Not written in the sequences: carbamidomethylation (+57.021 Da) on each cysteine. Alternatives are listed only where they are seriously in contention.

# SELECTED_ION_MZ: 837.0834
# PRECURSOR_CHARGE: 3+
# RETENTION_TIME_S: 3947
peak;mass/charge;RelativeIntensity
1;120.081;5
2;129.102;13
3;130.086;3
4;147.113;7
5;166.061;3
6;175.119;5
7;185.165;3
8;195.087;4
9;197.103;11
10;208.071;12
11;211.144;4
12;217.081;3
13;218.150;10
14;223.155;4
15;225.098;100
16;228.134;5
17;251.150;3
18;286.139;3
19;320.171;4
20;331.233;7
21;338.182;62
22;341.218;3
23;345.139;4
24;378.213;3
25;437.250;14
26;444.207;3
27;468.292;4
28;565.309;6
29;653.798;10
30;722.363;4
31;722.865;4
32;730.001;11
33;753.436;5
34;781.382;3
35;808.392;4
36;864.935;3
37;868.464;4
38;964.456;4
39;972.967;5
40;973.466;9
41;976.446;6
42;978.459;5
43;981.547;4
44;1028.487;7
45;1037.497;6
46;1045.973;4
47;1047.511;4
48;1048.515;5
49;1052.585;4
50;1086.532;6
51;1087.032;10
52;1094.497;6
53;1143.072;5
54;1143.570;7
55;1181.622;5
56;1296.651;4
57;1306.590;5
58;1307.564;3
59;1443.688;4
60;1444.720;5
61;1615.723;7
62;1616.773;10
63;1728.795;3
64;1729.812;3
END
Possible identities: {"SHIVQSEIGDFDEALDREHLAK": "99%"}
Mods: none
Formula: C108H169N31O38
Mass error: +1.5 ppm
Backbone bonds with an ion: 17 of 21
Organism: Homo sapiens
Fragment annotation:
* 120.081 = imm. F
* 129.102 = y1-H2O
* 130.086 = y1-NH3
* 147.113 = y1
* 197.103 = a2
* 217.081 = internal-SE
* 218.150 = y2
* 223.155 = internal-HI-CO
* 225.098 = b2
* 228.134 = internal-VQ
* 251.150 = internal-HI
* 286.139 = internal-IGD
* 320.171 = b3-H2O
* 331.233 = y3
* 338.182 = b3
* 341.218 = internal-IVQ
* 345.139 = internal-QSE
* 437.250 = b4
* 444.207 = internal-VQSE
* 468.292 = y4
* 565.309 = b5
* 722.363 = y12²⁺
* 722.865 = y12²⁺ 13C
* 753.436 = y6
* 781.382 = b7
* 808.392 = y14²⁺
* 864.935 = y15²⁺
* 868.464 = y7
* 964.456 = y17-NH3²⁺
* 972.967 = y17²⁺
* 973.466 = y17²⁺ 13C
* 981.547 = y8
* 1028.487 = y18-NH3²⁺
* 1052.585 = y9
* 1086.532 = y19²⁺
* 1087.032 = y19²⁺ 13C
* 1143.072 = y20²⁺
* 1143.570 = y20²⁺ 13C
* 1181.622 = y10
* 1296.651 = y11

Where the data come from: Sample: Homo sapiens. MS/MS fragmentation: HCD.